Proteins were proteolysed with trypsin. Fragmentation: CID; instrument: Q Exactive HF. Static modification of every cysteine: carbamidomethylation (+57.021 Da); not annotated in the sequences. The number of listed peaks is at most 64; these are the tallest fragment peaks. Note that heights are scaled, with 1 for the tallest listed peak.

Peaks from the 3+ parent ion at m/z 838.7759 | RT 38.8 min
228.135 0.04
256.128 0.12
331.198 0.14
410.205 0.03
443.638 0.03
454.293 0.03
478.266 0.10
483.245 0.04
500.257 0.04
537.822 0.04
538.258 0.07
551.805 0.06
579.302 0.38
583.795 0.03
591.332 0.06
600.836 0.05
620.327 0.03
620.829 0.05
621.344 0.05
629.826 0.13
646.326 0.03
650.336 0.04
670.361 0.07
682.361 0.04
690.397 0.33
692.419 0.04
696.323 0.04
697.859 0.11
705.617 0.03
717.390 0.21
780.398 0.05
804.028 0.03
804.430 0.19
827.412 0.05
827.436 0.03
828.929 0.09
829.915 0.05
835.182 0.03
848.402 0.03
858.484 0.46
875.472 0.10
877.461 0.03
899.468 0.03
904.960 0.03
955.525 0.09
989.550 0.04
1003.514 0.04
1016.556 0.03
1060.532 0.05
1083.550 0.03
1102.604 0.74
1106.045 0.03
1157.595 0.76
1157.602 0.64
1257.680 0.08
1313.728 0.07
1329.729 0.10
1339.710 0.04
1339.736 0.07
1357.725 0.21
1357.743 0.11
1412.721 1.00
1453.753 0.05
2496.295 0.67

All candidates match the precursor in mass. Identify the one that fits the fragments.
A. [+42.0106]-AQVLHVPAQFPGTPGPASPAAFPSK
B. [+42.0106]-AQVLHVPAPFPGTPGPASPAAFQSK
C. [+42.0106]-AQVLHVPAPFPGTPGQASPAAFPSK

The answer is C.

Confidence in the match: confident
Interpreted peaks: {"228.14": "QV internal", "256.13": "PGT internal", "331.20": "y3", "410.21": "PGTPG internal", "478.27": "y4", "551.81": "b10++", "579.30": "y12++", "591.33": "b5", "620.33": "b12-NH3++", "620.83": "y13-H2O++", "629.83": "y13++", "670.36": "b13-H2O++", "690.40": "b6", "697.86": "y15-H2O++", "717.39": "y7", "780.40": "y16++", "804.43": "y8", "828.93": "y17++", "858.48": "b8", "875.47": "y9", "899.47": "b18++", "955.53": "b9", "1003.51": "y10", "1060.53": "y11", "1083.55": "b22-H2O++", "1102.60": "b10", "1157.60": "y12", "1329.73": "a13", "1339.71": "b13-H2O", "1357.73": "b13", "1412.72": "y15"}